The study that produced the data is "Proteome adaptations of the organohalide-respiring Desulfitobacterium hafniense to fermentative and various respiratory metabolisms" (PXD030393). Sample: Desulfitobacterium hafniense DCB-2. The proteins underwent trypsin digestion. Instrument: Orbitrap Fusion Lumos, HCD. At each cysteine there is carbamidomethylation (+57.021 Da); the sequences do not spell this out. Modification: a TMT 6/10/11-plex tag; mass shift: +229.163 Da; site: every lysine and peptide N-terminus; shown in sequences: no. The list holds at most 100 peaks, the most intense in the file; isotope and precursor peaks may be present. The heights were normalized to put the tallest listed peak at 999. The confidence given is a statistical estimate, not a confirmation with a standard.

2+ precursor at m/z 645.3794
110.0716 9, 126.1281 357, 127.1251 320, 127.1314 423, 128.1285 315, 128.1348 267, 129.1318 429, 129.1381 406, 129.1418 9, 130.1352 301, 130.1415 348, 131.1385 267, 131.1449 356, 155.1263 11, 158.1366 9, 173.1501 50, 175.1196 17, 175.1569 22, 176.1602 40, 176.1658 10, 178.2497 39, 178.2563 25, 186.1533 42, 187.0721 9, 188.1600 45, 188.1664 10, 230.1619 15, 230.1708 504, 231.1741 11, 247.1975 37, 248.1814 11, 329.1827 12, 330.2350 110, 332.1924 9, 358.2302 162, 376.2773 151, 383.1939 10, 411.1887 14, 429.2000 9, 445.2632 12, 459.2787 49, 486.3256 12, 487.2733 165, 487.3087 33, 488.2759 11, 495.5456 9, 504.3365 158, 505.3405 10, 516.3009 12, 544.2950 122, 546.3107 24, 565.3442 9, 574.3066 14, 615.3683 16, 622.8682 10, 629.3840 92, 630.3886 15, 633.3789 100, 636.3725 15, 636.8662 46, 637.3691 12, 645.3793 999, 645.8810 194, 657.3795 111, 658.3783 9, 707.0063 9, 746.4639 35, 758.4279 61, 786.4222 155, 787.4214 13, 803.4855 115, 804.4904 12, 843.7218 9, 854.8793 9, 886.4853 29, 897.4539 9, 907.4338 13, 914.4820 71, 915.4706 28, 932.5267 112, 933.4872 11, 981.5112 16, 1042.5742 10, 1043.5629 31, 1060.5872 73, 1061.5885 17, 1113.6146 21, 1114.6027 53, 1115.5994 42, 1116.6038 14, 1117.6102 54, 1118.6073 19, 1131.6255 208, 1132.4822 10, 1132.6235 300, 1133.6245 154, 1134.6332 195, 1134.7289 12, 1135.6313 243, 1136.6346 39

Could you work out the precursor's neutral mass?
Computed: 1288.744 Da. Method: (m/z − 1.00728) × 2.

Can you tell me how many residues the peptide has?
The peptide is 7 residues long.

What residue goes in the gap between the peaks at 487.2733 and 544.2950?
The gap comes to 57.0217. The residue that fits is glycine (G), residue mass 57.0215.

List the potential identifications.
QEGLEQK
Confidence: near certain

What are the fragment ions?
126.1281 is reporter ion, 127.1251 is reporter ion, 127.1314 is reporter ion, 128.1285 is reporter ion, 128.1348 is reporter ion, 129.1318 is reporter ion, 129.1381 is reporter ion, 129.1418 is reporter ion, 130.1352 is reporter ion, 130.1415 is reporter ion, 131.1385 is reporter ion, 131.1449 is reporter ion, 230.1708 is tag ion, 231.1741 is tag ion+i, 330.2350 is a1, 358.2302 is b1, 376.2773 is y1, 429.2000 is int(EGLE), 459.2787 is a2, 486.3256 is y2-H2O, 487.2733 is b2, 487.3087 is y2-NH3, 488.2759 is b2+i, 504.3365 is y2, 505.3405 is y2+i, 516.3009 is a3, 544.2950 is b3, 615.3683 is y3-H2O, 629.3840 is a4, 630.3886 is a4+i, 633.3789 is y3, 636.3725 is p-H2O^2, 636.8662 is p-NH3^2, 637.3691 is p-NH3^2+i, 645.3793 is p^2, 645.8810 is p^2+i, 657.3795 is b4, 658.3783 is b4+i, 746.4639 is y4, 758.4279 is a5, 786.4222 is b5, 787.4214 is b5+i, 803.4855 is y5, 804.4904 is y5+i, 886.4853 is a6, 897.4539 is b6-NH3, 914.4820 is b6, 932.5267 is y6